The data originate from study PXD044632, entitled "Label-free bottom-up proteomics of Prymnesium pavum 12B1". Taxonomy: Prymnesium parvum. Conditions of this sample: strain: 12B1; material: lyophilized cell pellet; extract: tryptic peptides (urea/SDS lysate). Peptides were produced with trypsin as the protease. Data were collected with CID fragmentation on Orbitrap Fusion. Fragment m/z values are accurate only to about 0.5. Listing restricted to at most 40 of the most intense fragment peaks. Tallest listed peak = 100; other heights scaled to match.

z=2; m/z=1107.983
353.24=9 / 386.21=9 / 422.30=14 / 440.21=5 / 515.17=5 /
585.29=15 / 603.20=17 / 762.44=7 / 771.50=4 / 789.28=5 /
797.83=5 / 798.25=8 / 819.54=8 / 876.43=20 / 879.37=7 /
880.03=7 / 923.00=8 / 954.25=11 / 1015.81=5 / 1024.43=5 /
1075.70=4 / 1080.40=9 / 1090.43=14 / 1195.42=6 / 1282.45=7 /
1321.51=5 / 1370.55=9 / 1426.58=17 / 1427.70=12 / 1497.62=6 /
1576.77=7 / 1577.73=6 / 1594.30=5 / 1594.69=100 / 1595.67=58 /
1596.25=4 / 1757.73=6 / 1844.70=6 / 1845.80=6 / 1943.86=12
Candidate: EQLSYPAGSSDGFGGDNFNPR (prob. 99%)
Elemental formula: C95H135N27O35 | Intensity explained: 78% | Backbone bonds with an ion: 13 of 20 | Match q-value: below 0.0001 | Protein match: ENTH domain-containing protein (AB1Y20_023036, A0AB34JD78) | Organism: Prymnesium parvum | Residues the ladder does not order: E1-L3, G8-S9, G12-F13, D16-F18, P20-R21
Fragment matches: 1594.69 (y16) | 1595.67 (y16 13C) | 876.43 (y8) | 603.20 (b5-H2O) | 1426.58 (y14) | 1943.86 (b19) | 1427.70 (y14 13C) | 386.21 (y3) | 1080.40 (y10) | 353.24 (b3-H2O) | 798.25 (y16 2+) | 923.00 (y18 2+) | 819.54 (y7) | 762.44 (y6) | 879.37 (y17 2+) | 1282.45 (y12) | 1576.77 (y16-H2O) | 1844.70 (y18) | 1195.42 (y11) | 1845.80 (y18 13C) | 1497.62 (y15) | 1757.73 (y17) | 1321.51 (b13-H2O) | 515.17 (y4-H2O) | 440.21 (b4-H2O) | 789.28 (b7) | 771.50 (b7-H2O)